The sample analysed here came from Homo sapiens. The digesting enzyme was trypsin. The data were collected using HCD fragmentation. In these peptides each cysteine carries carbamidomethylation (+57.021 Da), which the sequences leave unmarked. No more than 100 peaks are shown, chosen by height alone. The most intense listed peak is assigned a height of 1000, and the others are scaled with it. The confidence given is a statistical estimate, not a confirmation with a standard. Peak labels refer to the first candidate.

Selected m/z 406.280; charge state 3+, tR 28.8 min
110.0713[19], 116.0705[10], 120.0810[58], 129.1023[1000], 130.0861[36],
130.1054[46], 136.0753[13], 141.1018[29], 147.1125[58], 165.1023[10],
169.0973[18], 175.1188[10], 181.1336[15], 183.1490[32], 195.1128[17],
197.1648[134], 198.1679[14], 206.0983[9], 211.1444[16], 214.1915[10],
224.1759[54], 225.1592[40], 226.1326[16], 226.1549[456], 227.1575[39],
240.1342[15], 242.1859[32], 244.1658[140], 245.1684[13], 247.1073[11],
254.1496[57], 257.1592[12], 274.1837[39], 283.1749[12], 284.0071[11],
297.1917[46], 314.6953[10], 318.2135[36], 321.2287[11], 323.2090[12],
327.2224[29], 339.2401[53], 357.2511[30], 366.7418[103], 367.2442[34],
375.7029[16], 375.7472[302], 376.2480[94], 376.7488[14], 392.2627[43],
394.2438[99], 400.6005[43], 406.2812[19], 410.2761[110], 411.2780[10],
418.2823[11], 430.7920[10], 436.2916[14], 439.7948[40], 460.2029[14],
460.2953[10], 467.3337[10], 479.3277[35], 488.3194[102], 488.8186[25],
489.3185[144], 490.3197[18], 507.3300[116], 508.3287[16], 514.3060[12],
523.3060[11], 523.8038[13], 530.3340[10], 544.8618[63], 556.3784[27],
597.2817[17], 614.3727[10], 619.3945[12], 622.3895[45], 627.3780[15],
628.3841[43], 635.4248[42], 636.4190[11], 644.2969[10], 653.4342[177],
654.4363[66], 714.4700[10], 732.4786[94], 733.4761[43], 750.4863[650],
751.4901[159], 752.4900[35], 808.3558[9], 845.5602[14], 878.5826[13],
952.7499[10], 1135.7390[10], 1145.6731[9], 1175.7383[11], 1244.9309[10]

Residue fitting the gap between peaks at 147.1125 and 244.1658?
The spacing comes out at 97.0533. That corresponds to proline (P), residue mass 97.0528.

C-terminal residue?
Residue: lysine (K).

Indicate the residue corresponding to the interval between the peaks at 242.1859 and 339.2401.
The gap equals 97.0542 and corresponds to proline (P), which has a residue mass of 97.0528.

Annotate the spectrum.
147.1125 is y1, 244.1658 is y2, 357.2511 is y3, 556.3784 is y5, 653.4342 is y6, 327.2224 is y6++, 750.4863 is y7, 375.7472 is y7++, 878.5826 is y8, 439.7948 is y8++, 488.3194 is y9++, 544.8618 is y10++, 242.1859 is b2, 339.2401 is b3, 467.3337 is b4, 732.4786 is b7, 366.7418 is b7++, 430.7920 is b8++, 129.1023 is y1-H2O, 130.0861 is y1-NH3, 226.1549 is y2-H2O, 224.1759 is b2-H2O, 225.1592 is b2-NH3, 321.2287 is b3-H2O, 274.1837 is b5-NH3++, 714.4700 is b7-H2O, 214.1915 is a2, 400.6005 is p-NH3+++, 141.1018 is PA-CO internal, 169.0973 is PA internal, 183.1490 is LP-CO internal, 195.1128 is PP internal, 211.1444 is LP internal, 297.1917 is PAK internal, 323.2090 is PKP internal, 394.2438 is KPPA internal, 410.2761 is PAKL internal, 436.2916 is LPKP internal, 507.3300 is PPAKL internal, 619.3945 is PKPPAK internal, 130.1054 is y1-H2O isotope, 227.1575 is y2-H2O isotope, 245.1684 is y2 isotope, 367.2442 is b7++ isotope, 376.2480 is y7++ isotope, 376.7488 is y7++ 2nd isotope, 411.2780 is PAKL internal isotope, 488.8186 is y9++ isotope, 508.3287 is PPAKL internal isotope, 654.4363 is y6 isotope, 733.4761 is b7 isotope, 751.4901 is y7 isotope, 752.4900 is y7 2nd isotope

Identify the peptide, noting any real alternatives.
KLPKPPAKLPK, 90%